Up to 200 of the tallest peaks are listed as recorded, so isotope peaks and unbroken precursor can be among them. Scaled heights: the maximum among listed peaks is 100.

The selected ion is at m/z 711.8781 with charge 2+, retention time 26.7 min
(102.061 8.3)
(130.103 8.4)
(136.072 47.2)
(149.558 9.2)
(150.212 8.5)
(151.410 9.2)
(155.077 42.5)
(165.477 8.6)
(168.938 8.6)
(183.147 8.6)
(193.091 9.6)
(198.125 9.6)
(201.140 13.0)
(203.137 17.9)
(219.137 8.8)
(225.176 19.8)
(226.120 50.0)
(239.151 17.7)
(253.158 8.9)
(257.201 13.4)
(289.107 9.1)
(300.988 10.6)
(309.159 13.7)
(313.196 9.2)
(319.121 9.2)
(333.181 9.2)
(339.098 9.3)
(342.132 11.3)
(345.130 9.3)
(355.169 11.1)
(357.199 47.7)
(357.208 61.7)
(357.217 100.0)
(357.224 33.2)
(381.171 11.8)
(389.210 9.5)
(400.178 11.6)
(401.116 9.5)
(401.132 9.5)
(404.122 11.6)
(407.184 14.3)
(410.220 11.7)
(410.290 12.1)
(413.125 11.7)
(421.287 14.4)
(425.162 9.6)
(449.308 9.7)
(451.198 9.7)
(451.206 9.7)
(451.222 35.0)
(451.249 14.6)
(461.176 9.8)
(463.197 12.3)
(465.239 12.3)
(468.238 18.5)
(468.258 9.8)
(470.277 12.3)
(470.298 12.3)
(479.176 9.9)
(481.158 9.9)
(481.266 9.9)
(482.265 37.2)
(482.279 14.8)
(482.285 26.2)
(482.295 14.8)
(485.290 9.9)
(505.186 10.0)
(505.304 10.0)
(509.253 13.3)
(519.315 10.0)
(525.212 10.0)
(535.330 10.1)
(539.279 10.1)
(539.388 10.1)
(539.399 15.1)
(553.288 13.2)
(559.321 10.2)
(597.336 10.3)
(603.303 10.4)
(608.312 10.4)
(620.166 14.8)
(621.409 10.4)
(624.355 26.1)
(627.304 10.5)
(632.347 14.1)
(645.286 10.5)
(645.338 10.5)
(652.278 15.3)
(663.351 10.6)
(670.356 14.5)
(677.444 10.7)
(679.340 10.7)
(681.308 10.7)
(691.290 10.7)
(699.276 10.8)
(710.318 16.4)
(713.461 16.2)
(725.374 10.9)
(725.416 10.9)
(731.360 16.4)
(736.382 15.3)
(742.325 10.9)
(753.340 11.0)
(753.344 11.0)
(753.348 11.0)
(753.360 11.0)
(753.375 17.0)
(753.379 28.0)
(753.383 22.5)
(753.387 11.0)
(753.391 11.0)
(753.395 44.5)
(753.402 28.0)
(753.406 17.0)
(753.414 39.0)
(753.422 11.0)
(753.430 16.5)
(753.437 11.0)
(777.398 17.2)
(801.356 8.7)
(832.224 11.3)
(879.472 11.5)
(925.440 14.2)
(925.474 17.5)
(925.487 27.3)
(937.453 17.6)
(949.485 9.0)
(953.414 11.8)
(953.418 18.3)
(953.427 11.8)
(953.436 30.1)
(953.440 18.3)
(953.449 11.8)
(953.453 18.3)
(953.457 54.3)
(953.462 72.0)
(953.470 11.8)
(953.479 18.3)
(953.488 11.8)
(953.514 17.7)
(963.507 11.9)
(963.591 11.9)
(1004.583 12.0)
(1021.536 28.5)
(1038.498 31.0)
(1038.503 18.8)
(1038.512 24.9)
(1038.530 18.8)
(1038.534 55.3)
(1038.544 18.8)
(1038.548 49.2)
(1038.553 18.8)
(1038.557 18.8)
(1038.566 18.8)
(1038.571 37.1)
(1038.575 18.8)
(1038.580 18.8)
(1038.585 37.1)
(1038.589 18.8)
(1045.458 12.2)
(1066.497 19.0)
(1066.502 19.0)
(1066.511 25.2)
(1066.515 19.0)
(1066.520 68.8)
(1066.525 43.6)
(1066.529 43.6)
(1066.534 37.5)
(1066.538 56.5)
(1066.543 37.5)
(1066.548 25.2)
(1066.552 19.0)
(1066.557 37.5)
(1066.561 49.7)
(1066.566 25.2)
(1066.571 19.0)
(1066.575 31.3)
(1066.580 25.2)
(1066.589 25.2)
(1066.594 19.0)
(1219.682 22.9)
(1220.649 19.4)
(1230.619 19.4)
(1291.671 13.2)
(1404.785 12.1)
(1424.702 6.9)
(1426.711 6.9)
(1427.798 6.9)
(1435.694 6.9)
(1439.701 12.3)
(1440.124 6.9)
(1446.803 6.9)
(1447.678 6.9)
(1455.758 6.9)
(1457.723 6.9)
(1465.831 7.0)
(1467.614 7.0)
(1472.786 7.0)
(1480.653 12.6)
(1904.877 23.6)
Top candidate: RLPDAAEPCLPGAL
Estimated probability: 90%
Modifications: none | Calculated monoisotopic mass: 1421.7337 Da | Precursor mass error: +5.6 ppm | Share of listed intensity explained: 11% | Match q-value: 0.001 | Organism: Homo sapiens | Observed mass: 1421.742 Da | Order taken from the database: R1-D4, P8-C9, P11-G12
Peak labels: 203.137 = y2, 357.217 = y4, 470.298 = y5, 670.356 = y7, 482.279 = b4, 553.288 = b5, 624.355 = b6, 753.383 = b7, 953.453 = b9, 1066.534 = b10, 1220.649 = b12, 1291.671 = b13, 1038.498 = y11-H2O, 253.158 = b2-NH3, 465.239 = b4-NH3, 736.382 = b7-NH3, 468.238 = b9-H2O++, 1038.544 = a10

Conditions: The sample analysed here came from Homo sapiens. Sample conditions: run type: fraction series; strain: IHW09075; material: HLA-homozygous B lymphoblastoid cells; medium: RPMI with 15% fetal bovine serum and sodium pyruvate; extract: HLA-DQ-bound peptides (SPVL3 antibody affinity eluate); fraction: RP-HPLC fraction 23. Digestion enzyme: none used. Mass spectrometer: TripleTOF 5600.